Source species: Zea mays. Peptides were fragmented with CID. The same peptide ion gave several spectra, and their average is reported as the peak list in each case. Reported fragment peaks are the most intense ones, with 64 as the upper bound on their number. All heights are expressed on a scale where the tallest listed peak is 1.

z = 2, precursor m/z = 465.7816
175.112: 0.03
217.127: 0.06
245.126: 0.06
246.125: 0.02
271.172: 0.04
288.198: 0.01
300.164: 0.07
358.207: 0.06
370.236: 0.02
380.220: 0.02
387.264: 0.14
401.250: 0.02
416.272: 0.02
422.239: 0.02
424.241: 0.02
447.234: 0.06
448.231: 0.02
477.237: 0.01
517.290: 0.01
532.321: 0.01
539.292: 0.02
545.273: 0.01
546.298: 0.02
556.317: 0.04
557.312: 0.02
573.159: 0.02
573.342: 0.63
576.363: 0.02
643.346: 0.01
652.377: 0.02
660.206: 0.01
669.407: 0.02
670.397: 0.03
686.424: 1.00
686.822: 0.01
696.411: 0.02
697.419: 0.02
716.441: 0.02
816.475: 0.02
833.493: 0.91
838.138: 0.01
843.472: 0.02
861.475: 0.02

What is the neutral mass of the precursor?
929.549 Da [(m/z − 1.00728) × 2].

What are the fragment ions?
y1+ at 175.11; a2+ at 217.13; b2+ at 245.13; b2+ isotope at 246.13; y2-NH3+ at 271.17; y2+ at 288.20; internal-LW at 300.16; b3+ at 358.21; y3-NH3+ at 370.24; y3+ at 387.26; internal-FLW at 447.23; internal-FLW isotope at 448.23; internal-FLWV at 546.30; y4-NH3+ at 556.32; y4-NH3+ isotope at 557.31; y4+ at 573.34; b5+ at 643.35; y5-NH3+ at 669.41; y5+ at 686.42; y6-NH3+ at 816.48; y6+ at 833.49

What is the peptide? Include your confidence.
1. PFLWVIR 99%

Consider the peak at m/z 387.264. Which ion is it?
The ion observed at m/z 387.264 is y3+. It represents the last 3 residues (VIR), charge 1+.

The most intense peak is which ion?
The ion at m/z 686.424 is y5+, corresponding to the last 5 residues (LWVIR), charge 1+.

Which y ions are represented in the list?
y1, y2, y3, y4, y5 and y6.